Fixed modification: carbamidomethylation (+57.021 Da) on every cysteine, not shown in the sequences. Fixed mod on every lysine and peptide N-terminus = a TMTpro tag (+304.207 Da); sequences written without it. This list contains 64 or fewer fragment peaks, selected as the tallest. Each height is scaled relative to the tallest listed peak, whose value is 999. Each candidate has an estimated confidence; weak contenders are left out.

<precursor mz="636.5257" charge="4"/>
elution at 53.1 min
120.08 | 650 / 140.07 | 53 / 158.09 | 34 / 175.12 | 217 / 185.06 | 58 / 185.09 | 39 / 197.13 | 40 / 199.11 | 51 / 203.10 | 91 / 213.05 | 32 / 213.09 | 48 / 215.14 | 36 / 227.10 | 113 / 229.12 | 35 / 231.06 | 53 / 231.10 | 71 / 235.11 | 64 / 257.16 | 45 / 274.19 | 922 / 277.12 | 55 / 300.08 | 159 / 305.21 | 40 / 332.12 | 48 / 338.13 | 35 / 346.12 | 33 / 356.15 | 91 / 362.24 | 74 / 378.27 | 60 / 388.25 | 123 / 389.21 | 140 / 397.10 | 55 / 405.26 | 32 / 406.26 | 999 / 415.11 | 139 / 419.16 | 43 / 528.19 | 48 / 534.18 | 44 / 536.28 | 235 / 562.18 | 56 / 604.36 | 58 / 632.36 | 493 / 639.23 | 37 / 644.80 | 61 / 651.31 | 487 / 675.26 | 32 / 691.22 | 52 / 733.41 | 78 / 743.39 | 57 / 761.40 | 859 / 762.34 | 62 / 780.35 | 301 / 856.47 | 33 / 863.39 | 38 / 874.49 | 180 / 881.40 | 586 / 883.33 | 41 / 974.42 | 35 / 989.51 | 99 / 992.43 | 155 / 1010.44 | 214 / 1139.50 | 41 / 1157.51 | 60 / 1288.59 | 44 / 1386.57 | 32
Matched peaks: y1+ +R (175.12); y2+ +V (274.19); y3+ +D (389.21); y4+ +F (536.28); y5+ +D (651.31); y6+ +E (780.35); y7+ +T (881.40); y8+ +E (1010.44); y9+ +F (1157.51); b1+ +T (406.26); b3+ +PE (632.36); b4+ +E (761.40); b5+ +L (874.49); b6+ +D (989.51); b9+ +DS(ph)D (1386.57); y1-NH3+ (158.09); y2-NH3+ (257.16); y6-H2O+ (762.34); y7-H2O+ (863.39); y8-H2O+ (992.43); y9-H2O+ (1139.50); y14-NH3++ (883.33); b4-H2O+ (743.39); b5-H2O+ (856.47); b9-H3PO4+ (1288.59); a1+ (378.27); a3+ (604.36); a4+ (733.41); int. PE-CO (199.11); int. ET-CO (203.10); int. ET-H2O (213.09); int. PE (227.10); int. LD (229.12); int. DD (231.06); int. ET (231.10); int. FE (277.12); int. PEE-H2O (338.13); int. TED (346.12); int. PEE (356.15); immonium F (120.08); whole tag (305.21)
First choice: TPEELDDS(ph)DFETEDFDVR
ID confidence: good
Modified residues: phosphorylation on S8
Chemical formula: C99[13C]7H157N22[15N]2O46P
Bond coverage: 14 of 17
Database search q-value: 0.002
From protein: Catenin alpha-1 (CTNNA1, P35221)
Residues: 634-651
Protein's organism: Homo sapiens
Observed mass: 2542.074 Da
Residues whose order the peaks leave open: P2-E3, D7-D9

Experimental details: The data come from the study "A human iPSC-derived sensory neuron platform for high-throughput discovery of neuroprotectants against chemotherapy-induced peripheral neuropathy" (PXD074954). The origin of the sample is Homo sapiens. The sample: run type: fraction series; extract: Fe-NTA phosphopeptide enrichment; fraction: 5. Cleaved with trypsin. Instrument: Orbitrap Ascend; fragmentation: HCD.